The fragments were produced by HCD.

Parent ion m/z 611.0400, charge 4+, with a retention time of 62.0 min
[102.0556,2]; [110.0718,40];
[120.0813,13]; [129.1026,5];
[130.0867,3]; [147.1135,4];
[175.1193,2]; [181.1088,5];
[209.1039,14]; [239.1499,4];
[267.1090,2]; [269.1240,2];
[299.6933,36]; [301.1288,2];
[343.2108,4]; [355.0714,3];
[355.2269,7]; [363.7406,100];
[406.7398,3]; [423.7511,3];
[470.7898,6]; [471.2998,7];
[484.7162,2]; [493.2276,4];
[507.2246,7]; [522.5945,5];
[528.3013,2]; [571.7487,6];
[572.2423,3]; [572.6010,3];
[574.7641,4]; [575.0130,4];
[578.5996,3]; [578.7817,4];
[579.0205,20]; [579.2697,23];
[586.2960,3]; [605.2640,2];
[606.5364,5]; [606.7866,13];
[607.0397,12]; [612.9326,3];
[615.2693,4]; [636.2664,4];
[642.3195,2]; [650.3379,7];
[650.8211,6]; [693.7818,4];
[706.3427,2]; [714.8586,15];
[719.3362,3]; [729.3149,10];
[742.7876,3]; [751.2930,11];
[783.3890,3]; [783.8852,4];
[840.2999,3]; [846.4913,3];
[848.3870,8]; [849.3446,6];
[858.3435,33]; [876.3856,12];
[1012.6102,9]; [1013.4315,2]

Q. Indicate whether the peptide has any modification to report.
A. None to report.

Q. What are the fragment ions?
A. 102.0556 [a1+], 110.0718 [imm(H)], 120.0813 [imm(F)], 129.1026 [y1-H2O+], 130.0867 [y1-NH3+], 147.1135 [y1+], 267.1090 [HE internal], 269.1240 [b2-NH3+], 355.2269 [y6-NH3++], 363.7406 [y6++], 470.7898 [y8++], 471.2998 [y4+], 507.2246 [b8++], 522.5945 [y13+++], 528.3013 [y9++], 571.7487 [b9++], 578.7817 [y19++++], 606.5364 [precursor-H2O++++], 606.7866 [precursor-NH3++++], 607.0397 [precursor-NH3++++ M+1], 615.2693 [b5+], 636.2664 [b10++], 650.3379 [y11++], 693.7818 [b11++], 706.3427 [y12-NH3++], 714.8586 [y12++], 719.3362 [y18+++], 729.3149 [b6+], 742.7876 [b12-NH3++], 751.2930 [b12++], 783.3890 [y13++], 783.8852 [y13++ M+1], 848.3870 [a7+], 849.3446 [b14-H2O++], 858.3435 [b14++], 876.3856 [b7+], 1013.4315 [b8+]

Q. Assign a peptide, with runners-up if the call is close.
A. EREAENFHEEDDVDVRPARK
Assignment confidence: 99%